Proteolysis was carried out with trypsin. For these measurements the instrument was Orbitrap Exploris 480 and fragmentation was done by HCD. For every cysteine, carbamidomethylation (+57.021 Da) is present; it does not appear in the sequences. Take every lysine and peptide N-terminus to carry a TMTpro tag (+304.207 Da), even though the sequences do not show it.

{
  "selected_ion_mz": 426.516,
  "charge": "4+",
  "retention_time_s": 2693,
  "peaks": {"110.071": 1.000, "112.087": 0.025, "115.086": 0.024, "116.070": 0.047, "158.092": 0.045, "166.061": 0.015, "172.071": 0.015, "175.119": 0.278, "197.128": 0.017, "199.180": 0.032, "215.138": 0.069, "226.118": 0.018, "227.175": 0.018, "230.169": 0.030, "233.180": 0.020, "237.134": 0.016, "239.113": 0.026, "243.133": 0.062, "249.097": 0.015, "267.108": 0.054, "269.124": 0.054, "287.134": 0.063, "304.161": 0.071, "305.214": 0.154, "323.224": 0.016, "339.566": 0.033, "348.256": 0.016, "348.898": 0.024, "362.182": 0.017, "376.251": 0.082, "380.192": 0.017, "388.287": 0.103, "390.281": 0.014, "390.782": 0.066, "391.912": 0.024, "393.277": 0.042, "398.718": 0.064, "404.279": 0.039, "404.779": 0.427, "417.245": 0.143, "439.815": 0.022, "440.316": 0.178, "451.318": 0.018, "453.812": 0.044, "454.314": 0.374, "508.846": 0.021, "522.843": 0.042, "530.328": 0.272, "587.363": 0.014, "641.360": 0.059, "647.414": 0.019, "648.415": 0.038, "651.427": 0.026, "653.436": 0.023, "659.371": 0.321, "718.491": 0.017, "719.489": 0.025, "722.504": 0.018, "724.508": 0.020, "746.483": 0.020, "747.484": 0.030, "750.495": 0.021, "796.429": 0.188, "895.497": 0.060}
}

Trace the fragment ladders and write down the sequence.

The precursor sits at m/z 426.516 with charge 4+, so the neutral mass is 1702.035 Da.

The y-ion series, read from the C-terminus, with a start of 19.018 (water plus a proton):
y1 175.119: +156.101 = R
y2 304.161: +129.042 = E
y3 417.245: +113.084 = L/I
y4 530.328: +113.083 = L/I
y5 659.371: +129.043 = E
y6 796.429: +137.058 = H
y7 895.497: +99.068 = V
The whole peptide (MH+) lies 807.55 above the last y ion, matching perhaps A + K(+304.21), after taking off the terminal +304.21 (order unknown)

These steps get as far as (807.55 Da)VHELLER, leaving the gaps open. Read L as L or I.

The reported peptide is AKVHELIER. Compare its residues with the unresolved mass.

807.55: [+304.2071]-AK[+304.2071], 807.546 by calculation
Total: 1702.039 Da calculated, 1702.035 Da from the precursor.

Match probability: 99%
Annotated peaks: 110.071 (immonium H), 112.087 (immonium R-NH3), 158.092 (y1-NH3), 175.119 (y1), 199.180 (internal LI-CO), 215.138 (internal EL-CO), 227.175 (internal LI), 237.134 (internal VH), 239.113 (internal HE-CO), 243.133 (internal EL), 249.097 (internal HE-H2O), 267.108 (internal HE), 287.134 (y2-NH3), 304.161 (y2), 305.214 (tag ion), 348.256 (a1), 348.898 (b4+++), 362.182 (internal HEL-H2O), 376.251 (b1), 380.192 (internal HEL), 391.912 (b5+++), 398.718 (y6++), 404.779 (b2++), 417.245 (y3), 454.314 (b3++), 522.843 (b4++), 530.328 (y4), 587.363 (b5++), 641.360 (y5-H2O), 659.371 (y5), 796.429 (y6), 895.497 (y7)